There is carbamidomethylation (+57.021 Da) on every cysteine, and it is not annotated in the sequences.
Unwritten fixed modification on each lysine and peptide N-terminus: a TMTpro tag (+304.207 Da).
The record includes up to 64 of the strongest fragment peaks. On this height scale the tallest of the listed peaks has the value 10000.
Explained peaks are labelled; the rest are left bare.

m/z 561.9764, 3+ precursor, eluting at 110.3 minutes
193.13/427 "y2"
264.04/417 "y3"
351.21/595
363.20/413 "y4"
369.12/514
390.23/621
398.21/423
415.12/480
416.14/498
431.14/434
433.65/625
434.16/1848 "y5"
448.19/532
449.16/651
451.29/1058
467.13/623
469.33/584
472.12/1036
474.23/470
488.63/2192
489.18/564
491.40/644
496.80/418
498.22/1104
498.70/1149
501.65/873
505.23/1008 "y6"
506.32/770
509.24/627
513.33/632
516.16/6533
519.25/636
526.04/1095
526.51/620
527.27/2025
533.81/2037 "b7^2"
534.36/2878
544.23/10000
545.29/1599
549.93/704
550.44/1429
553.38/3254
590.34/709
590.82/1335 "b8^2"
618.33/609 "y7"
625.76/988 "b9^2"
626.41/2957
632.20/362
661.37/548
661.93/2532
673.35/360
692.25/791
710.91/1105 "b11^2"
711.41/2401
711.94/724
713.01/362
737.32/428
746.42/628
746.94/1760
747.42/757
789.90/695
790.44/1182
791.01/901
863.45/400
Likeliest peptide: AFTLEEALAAVASS
P(correct): 0.90
Runners-up: n/a
Modified residues: only the fixed ones | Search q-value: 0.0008 | Source protein: Phosphoribosyl isomerase A (priA, A0A291Q6C7) | Measured neutral mass: 1682.907 Da

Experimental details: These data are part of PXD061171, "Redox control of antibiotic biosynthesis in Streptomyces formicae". The material is from Streptomyces formicae. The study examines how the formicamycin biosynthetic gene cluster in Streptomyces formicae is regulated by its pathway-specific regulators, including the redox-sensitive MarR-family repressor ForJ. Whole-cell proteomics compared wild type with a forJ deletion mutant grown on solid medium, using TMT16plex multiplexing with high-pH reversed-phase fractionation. Conditions of this sample: material: whole-cell biomass; medium: SFM agar; time: 5 days growth. Digested with trypsin. Instrument: Orbitrap Eclipse, CID. MS2 resolution: low (0.5 m/z tolerance).